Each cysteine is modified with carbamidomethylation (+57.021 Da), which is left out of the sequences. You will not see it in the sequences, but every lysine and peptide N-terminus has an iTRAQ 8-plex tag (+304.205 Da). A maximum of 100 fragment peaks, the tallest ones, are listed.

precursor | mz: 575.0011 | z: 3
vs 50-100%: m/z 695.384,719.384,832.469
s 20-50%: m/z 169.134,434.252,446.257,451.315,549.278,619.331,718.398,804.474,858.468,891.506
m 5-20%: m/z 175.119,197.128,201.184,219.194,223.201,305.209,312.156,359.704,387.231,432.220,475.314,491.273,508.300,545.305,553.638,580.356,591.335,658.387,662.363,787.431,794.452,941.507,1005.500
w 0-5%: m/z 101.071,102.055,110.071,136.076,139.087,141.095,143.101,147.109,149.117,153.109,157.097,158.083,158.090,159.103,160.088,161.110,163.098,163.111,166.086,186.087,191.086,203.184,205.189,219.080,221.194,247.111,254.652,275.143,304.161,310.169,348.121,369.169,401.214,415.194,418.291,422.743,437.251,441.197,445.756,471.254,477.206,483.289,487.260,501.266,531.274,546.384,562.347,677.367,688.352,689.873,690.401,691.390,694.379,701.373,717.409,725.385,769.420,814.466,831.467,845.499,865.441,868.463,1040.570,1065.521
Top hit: EN(+0.98)LGLPVDEK 99%
PTMs: deamidation on N2 | Calculated monoisotopic mass: 1721.9661 Da | Precursor error: +8.9 ppm | Intensity explained: 55% | Bond coverage: 9 of 9 | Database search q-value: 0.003 | Source protein: Transketolase (PTTT1_LOCUS46362, A0A8J9SVE5) | Protein's organism: Phaeodactylum tricornutum | Measured neutral mass: 1721.981 Da | Order not fixed by the main ion series: none
Assignments: 102.055 immonium E; 169.134 int(PV-28); 197.128 int(PV); 305.209 intact tag; 312.156 int(PVD); 434.252 b1; 437.251 y5-18(2+); 441.197 int(PVDE); 446.257 y5(2+); 451.315 y1; 531.274 b2-18; 549.278 b2; 562.347 y2-18; 580.356 y2; 662.363 b3; 677.367 y3-18; 691.390 a4; 695.384 y3; 701.373 b4-18; 719.384 b4; 794.452 y4; 804.474 a5; 814.466 b5-18; 832.469 b5; 891.506 y5

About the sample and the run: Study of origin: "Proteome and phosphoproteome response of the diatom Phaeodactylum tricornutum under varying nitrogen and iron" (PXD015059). Sample origin: Phaeodactylum tricornutum. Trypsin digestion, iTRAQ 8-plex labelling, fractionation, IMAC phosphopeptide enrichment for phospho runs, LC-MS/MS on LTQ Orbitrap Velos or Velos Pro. Protease: trypsin. MS/MS acquired on LTQ Orbitrap Velos.